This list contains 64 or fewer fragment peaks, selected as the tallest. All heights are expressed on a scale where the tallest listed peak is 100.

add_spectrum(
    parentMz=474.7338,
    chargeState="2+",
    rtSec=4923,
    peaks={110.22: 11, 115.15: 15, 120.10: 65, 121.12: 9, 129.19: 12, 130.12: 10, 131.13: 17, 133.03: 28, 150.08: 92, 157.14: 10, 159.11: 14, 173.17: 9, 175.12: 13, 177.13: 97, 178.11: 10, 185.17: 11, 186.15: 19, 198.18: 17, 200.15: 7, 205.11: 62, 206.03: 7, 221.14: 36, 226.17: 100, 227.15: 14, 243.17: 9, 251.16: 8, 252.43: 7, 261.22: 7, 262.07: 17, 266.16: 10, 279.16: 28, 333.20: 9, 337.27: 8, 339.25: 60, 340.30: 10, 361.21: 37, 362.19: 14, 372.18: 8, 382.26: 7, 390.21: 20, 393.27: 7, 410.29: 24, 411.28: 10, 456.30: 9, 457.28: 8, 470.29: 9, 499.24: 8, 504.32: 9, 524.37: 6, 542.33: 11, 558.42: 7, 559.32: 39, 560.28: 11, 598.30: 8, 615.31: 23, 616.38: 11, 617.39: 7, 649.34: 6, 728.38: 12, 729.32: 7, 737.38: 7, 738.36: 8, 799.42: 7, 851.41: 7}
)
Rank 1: GFGQPQLAM [near certain]
Mods: none
Theoretical neutral mass: 947.4535 Da
Error: -0.5 ppm
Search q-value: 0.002
Precursor neutral mass: 947.453 Da
Order not shown by the fragments: G1-F2, P5-Q6
Ions assigned: 150.08 = y1, 221.14 = y2, 559.32 = y5, 205.11 = b2, 262.07 = b3, 390.21 = b4, 615.31 = b6, 728.38 = b7, 799.42 = b8, 372.18 = b4-H2O, 470.29 = b5-NH3, 598.30 = b6-NH3, 177.13 = a2, 120.10 = F immonium, 560.28 = y5 13C, 616.38 = b6 13C, 729.32 = b7 13C

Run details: The protease used was trypsin. Mass spectrometer: Orbitrap Fusion. Fragmentation method: HCD. Expect fragment mass errors of up to 0.5 m/z.